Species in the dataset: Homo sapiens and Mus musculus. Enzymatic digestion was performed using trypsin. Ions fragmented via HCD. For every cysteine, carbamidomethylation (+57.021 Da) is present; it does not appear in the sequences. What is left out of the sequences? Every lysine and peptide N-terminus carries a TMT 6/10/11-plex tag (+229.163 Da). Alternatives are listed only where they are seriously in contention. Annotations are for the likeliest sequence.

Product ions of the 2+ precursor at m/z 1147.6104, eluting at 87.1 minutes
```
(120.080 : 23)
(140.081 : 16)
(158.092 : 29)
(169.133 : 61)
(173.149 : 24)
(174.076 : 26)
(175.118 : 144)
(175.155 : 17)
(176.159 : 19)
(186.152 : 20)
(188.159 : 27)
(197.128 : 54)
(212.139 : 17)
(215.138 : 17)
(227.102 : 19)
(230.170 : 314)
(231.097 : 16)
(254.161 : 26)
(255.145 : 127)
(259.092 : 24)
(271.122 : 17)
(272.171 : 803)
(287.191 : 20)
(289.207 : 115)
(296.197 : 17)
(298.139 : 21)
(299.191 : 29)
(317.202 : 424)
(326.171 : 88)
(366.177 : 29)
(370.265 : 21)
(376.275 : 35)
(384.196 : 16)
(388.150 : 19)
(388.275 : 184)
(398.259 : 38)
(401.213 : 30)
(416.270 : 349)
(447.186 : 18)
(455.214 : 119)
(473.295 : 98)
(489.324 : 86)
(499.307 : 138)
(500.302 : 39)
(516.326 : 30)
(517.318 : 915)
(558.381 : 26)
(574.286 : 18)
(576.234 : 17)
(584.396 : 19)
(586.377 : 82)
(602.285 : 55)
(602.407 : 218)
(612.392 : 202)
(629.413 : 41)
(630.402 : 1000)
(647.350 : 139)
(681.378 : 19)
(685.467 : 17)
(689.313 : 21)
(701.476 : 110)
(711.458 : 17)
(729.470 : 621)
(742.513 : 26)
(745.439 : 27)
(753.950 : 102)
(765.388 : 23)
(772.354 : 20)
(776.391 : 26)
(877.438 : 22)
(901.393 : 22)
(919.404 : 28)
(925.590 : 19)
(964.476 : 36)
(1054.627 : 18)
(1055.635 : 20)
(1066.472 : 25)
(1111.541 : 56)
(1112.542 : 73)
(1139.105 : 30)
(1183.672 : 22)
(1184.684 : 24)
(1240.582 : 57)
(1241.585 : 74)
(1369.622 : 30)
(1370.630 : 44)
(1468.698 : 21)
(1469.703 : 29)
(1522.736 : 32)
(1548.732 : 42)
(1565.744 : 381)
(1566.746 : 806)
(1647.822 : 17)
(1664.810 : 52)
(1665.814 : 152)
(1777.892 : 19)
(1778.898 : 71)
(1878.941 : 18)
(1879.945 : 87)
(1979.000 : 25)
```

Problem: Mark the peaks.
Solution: 120.080 is immonium F, 158.092 is y1-NH3, 169.133 is internal VP-CO, 175.118 is y1, 197.128 is internal VP, 215.138 is internal TL, 227.102 is internal EP, 230.170 is tag ion, 231.097 is internal TE, 254.161 is y2-H2O, 255.145 is y2-NH3, 259.092 is internal EE, 272.171 is y2, 289.207 is a1, 296.197 is internal VPV, 317.202 is b1, 326.171 is internal PVE, 388.275 is a2, 398.259 is b2-H2O, 401.213 is y3, 416.270 is b2, 455.214 is internal PVEE, 489.324 is a3, 499.307 is b3-H2O, 517.318 is b3, 602.285 is internal PVEEF, 602.407 is a4, 612.392 is b4-H2O, 630.402 is b4, 647.350 is y5, 689.313 is internal PVEEFS, 701.476 is a5, 711.458 is b5-H2O, 729.470 is b5, 776.391 is y6, 877.438 is y7, 925.590 is b7, 964.476 is y8, 1054.627 is b8, 1055.635 is b8 iso1, 1111.541 is y9, 1112.542 is y9 iso1, 1139.105 is p-NH3^2, 1183.672 is b9, 1184.684 is b9 iso1, 1240.582 is y10, 1241.585 is y10 iso1, 1369.622 is y11, 1370.630 is y11 iso1, 1468.698 is y12, 1469.703 is y12 iso1, 1548.732 is y13-NH3, 1565.744 is y13, 1664.810 is y14, 1777.892 is y15, 1878.941 is y16

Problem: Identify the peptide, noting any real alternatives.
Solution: SVTLVPVEEFSTEFVEPR
Confidence: near certain